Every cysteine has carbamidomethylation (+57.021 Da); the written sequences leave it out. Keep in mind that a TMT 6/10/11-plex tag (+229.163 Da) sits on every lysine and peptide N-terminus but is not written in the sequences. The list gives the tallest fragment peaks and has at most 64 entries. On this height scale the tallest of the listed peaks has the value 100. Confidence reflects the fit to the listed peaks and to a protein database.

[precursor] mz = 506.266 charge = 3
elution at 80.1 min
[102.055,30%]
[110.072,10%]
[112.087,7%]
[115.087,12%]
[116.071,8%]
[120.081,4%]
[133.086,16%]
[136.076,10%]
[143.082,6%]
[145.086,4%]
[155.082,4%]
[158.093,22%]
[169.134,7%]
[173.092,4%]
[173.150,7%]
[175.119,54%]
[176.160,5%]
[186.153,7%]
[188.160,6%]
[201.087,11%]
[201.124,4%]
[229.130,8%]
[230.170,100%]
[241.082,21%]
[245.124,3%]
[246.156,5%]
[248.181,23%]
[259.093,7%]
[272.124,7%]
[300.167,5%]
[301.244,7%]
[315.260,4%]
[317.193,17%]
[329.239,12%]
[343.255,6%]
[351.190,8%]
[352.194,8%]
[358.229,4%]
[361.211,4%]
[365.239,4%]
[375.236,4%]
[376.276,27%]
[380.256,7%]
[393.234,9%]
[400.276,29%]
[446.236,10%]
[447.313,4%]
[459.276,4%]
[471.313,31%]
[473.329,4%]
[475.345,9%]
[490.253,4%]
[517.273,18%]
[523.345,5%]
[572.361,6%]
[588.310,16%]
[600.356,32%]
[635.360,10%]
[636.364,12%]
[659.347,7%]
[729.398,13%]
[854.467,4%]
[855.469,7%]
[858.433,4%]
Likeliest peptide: VAAEEEAAAEAAR
Certainty: 99%
Other contenders: nothing close
Share of listed intensity explained: 57% | Backbone bonds with an ion: 12 of 12 | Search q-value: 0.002 | Taxon: Emiliania huxleyi | Precursor neutral mass: 1515.776 Da
Fragment matches:
[102.055,30%] [E immonium]
[110.072,10%] [none]
[112.087,7%] [R-NH3 immonium]
[115.087,12%] [none]
[116.071,8%] [none]
[120.081,4%] [none]
[133.086,16%] [none]
[136.076,10%] [none]
[143.082,6%] [none]
[145.086,4%] [none]
[155.082,4%] [none]
[158.093,22%] [y1-NH3]
[169.134,7%] [none]
[173.092,4%] [none]
[173.150,7%] [none]
[175.119,54%] [y1]
[176.160,5%] [none]
[186.153,7%] [none]
[188.160,6%] [none]
[201.087,11%] [none]
[201.124,4%] [none]
[229.130,8%] [y2-NH3]
[230.170,100%] [intact tag]
[241.082,21%] [none]
[245.124,3%] [none]
[246.156,5%] [y2]
[248.181,23%] [none]
[259.093,7%] [none]
[272.124,7%] [internal AAE]
[300.167,5%] [y3-NH3]
[301.244,7%] [a1]
[315.260,4%] [none]
[317.193,17%] [y3]
[329.239,12%] [b1]
[343.255,6%] [none]
[351.190,8%] [none]
[352.194,8%] [none]
[358.229,4%] [none]
[361.211,4%] [none]
[365.239,4%] [none]
[375.236,4%] [none]
[376.276,27%] [none]
[380.256,7%] [none]
[393.234,9%] [none]
[400.276,29%] [b2]
[446.236,10%] [y4]
[447.313,4%] [none]
[459.276,4%] [none]
[471.313,31%] [b3]
[473.329,4%] [none]
[475.345,9%] [none]
[490.253,4%] [none]
[517.273,18%] [y5]
[523.345,5%] [none]
[572.361,6%] [a4]
[588.310,16%] [y6]
[600.356,32%] [b4]
[635.360,10%] [none]
[636.364,12%] [none]
[659.347,7%] [y7]
[729.398,13%] [b5]
[854.467,4%] [none]
[855.469,7%] [none]
[858.433,4%] [none]

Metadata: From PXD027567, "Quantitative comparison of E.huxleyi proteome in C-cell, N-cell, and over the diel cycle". The sample originates from Emiliania huxleyi. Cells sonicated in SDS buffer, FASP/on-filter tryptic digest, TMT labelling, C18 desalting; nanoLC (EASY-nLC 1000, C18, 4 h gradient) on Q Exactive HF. enzyme=trypsin. MS2 spectra: HCD, acquired on Q Exactive HF.